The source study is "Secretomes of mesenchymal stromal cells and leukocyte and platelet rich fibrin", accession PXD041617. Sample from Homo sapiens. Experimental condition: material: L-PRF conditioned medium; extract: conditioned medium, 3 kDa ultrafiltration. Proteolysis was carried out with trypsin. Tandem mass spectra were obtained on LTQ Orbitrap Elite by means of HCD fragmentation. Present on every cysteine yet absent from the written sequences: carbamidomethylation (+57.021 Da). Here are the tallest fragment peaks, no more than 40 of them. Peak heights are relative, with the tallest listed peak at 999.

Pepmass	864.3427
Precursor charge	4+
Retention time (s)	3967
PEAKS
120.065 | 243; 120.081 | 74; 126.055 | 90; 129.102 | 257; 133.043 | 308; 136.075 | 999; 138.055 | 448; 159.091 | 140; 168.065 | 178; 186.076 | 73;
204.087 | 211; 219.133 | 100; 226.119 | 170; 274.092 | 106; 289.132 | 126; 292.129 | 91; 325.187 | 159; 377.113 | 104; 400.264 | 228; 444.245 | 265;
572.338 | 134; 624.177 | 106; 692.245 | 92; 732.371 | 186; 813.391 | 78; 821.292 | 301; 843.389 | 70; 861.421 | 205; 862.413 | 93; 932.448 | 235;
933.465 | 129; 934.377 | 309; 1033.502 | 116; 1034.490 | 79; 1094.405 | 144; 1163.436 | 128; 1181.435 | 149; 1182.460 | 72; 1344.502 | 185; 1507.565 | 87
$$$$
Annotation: 120.07 (y1), 219.13 (y2), 444.25 (y4), 572.34 (y5), 732.37 (y6), 861.42 (y7), 932.45 (y8), 1033.50 (y9), 289.13 (b2), 692.25 (b5), 821.29 (b6), 934.38 (b7), 1094.41 (b8), 1181.44 (b9), 1344.50 (b10), 1507.57 (b11), 1163.44 (b9-H2O), 226.12 (int PQ), 292.13 (int YQ), 325.19 (int PQV), 377.11 (int CTD), 133.04 (imm. C(cam)), 136.08 (imm. Y)
Candidate: KCQCDELCSYYQSCCTDYTAECKPQVT
Assignment confidence: 99%
Not ruled out: none
Modifications: only the fixed ones
Elemental formula: C139H212N38O53S6
Monoisotopic mass: 3453.3386 Da
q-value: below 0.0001
Protein's organism: Homo sapiens
Precursor neutral mass: 3453.342 Da
Stretches of unproven order: K1-C2, Q3-D5, Q12-Y18, P24-Q25